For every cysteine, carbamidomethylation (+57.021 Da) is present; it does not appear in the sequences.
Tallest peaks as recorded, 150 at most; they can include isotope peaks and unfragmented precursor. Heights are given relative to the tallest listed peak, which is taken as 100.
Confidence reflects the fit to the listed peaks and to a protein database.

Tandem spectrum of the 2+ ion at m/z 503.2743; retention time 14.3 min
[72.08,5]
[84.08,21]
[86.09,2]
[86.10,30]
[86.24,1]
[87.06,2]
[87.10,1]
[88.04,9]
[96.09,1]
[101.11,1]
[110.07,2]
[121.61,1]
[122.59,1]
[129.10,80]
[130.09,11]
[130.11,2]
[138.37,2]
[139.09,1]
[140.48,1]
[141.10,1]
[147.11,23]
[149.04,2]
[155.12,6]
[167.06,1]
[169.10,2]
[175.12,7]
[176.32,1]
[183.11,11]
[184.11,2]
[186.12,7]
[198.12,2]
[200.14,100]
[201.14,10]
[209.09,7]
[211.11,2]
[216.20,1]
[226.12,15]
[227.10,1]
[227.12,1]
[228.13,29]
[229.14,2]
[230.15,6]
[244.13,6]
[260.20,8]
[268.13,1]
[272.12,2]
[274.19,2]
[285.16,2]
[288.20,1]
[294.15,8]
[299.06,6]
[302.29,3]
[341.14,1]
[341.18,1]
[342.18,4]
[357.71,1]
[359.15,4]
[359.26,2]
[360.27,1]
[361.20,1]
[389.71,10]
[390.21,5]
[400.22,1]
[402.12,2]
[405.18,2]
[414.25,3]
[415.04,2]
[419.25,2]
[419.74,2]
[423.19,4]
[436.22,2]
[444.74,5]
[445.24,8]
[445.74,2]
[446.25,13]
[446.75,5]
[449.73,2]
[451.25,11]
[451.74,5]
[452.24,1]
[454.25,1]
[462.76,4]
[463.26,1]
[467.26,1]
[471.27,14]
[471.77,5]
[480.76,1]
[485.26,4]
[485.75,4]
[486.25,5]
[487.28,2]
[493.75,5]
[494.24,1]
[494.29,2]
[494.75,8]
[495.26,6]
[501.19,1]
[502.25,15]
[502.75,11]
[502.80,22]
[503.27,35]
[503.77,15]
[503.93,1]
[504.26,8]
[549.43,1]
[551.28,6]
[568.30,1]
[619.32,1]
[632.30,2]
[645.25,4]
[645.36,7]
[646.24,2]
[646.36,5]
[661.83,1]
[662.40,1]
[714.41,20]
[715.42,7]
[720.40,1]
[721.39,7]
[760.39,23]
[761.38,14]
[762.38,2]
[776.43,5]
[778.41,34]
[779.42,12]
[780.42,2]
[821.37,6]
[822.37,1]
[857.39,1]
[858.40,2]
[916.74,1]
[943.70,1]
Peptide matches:
* NIGGIKEM(ox)K (confidence 50%)
* NLGGIKEM(ox)K (confidence 50%)
Leucine and isoleucine cannot be told apart here.
Peak annotations (first sequence):
y1: 147.11
y2: 294.15
y3: 423.19
y4: 551.28
y6: 721.39
y6 2+: 361.20
y7: 778.41
y7 2+: 389.71
y8 2+: 446.25
b2: 228.13
b3: 285.16
b4: 342.18
y1-H2O: 129.10
y1-NH3: 130.09
y2-CH4SO: 230.15
y3-H2O: 405.18
y4-CH4SO: 487.28
y7-CH4SO: 714.41
y7-CH4SO 2+: 357.71
y8-CH4SO 2+: 414.25
b2-NH3: 211.11
b3-NH3: 268.13
a1: 87.06
a2: 200.14
prec-CH4SO 2+: 471.27
prec 2+: 503.27
K-NH3 immonium: 84.08
L/I immonium: 86.10
K immonium: 101.11
L/I immonium isotope: 87.10
y1-H2O isotope: 130.11
a2 isotope: 201.14
b2 isotope: 229.14
y7 2+ isotope: 390.21
prec-CH4SO 2+ isotope: 471.77
prec 2+ isotope: 503.77
y7-CH4SO isotope: 715.42
y7 isotope: 779.42
y7 2nd isotope: 780.42

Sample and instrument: Digested with trypsin.